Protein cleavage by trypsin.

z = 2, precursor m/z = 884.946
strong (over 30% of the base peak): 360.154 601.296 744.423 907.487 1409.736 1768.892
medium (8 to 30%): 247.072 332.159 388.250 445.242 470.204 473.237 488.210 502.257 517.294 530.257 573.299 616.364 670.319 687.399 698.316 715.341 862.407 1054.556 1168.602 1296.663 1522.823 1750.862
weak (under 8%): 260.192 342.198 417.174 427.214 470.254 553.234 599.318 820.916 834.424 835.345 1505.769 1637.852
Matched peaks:
247.072 → b2
260.192 → y2
332.159 → a3
342.198 → internal-DIL
360.154 → b3
388.250 → y3
445.242 → y8-H2O²⁺
473.237 → b4
517.294 → y4
530.257 → b5
573.299 → a6
601.296 → b6
616.364 → y5
687.399 → y6
698.316 → b7-NH3
715.341 → b7
744.423 → y7
862.407 → b8
907.487 → y8
1054.556 → y9
1168.602 → y10
1296.663 → y12
1409.736 → y13
1505.769 → y14-NH3
1522.823 → y14
1637.852 → y15
1768.892 → precursor
Proposed peptides:
* MDILGANFYGAVEQIK (0.99)
Mods: none
Elemental formula: C80H125N19O24S
Calculated mass: 1767.8866 Da
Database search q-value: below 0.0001